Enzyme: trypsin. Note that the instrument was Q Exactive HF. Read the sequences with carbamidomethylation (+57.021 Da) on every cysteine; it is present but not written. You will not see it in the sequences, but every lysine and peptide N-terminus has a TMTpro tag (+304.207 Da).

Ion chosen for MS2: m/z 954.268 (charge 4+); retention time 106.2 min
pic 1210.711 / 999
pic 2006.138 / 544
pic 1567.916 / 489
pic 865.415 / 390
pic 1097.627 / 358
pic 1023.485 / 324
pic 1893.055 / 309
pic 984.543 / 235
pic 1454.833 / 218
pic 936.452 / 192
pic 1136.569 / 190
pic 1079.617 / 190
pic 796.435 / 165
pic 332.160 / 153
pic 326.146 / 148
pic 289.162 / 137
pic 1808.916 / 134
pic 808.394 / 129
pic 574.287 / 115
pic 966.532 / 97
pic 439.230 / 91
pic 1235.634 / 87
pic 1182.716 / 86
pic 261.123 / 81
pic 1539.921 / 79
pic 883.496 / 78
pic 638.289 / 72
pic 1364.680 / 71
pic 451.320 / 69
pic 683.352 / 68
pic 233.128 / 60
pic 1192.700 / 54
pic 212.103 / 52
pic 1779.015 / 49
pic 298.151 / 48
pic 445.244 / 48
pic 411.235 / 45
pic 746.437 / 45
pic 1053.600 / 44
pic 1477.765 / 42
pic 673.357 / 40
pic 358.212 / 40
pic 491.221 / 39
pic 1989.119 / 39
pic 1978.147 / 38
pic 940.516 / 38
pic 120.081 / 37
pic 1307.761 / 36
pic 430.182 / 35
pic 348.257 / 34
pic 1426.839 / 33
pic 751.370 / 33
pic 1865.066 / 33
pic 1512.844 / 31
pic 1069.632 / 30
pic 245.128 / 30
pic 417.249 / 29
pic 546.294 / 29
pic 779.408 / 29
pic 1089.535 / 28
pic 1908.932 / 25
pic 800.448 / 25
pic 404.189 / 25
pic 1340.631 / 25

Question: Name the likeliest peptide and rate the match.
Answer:
  LEAAGHTLIPFLPNNIPYALEVLSAGGLFSDGGR (almost certain, 99%)

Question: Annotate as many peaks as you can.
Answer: 120.081 (imm. F) | 212.103 (int PN) | 233.128 (int PY-CO) | 245.128 (int PF) | 261.123 (int PY) | 289.162 (y3) | 326.146 (int PNN) | 332.160 (int PYA) | 358.212 (int IPF) | 404.189 (y4) | 439.230 (int LPNN) | 445.244 (int IPYA) | 491.221 (y5) | 574.287 (int PYALE) | 638.289 (y6) | 673.357 (int PYALEV) | 683.352 (int PFLPNN) | 746.437 (b5) | 751.370 (y7) | 808.394 (y8) | 865.415 (y9) | 883.496 (b6) | 936.452 (y10) | 966.532 (b7-H2O) | 984.543 (b7) | 1023.485 (y11) | 1069.632 (a8) | 1079.617 (b8-H2O) | 1097.627 (b8) | 1136.569 (y12) | 1182.716 (a9) | 1192.700 (b9-H2O) | 1210.711 (b9) | 1235.634 (y13) | 1307.761 (b10) | 1364.680 (y14) | 1426.839 (a11) | 1454.833 (b11) | 1477.765 (y15) | 1539.921 (a12) | 1567.916 (b12) | 1779.015 (b14) | 1808.916 (y18) | 1865.066 (a15) | 1893.055 (b15) | 1978.147 (a16) | 1989.119 (b16-NH3) | 2006.138 (b16)

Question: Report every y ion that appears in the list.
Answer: y3, y4, y5, y6, y7, y8, y9, y10, y11, y12, y13, y14, y15 and y18.

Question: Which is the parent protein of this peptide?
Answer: Fatty-acid amide hydrolase 1 (Faah, P97612), residues 353 to 386.

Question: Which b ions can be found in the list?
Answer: b5, b6, b7, b8, b9, b10, b11, b12, b14, b15 and b16.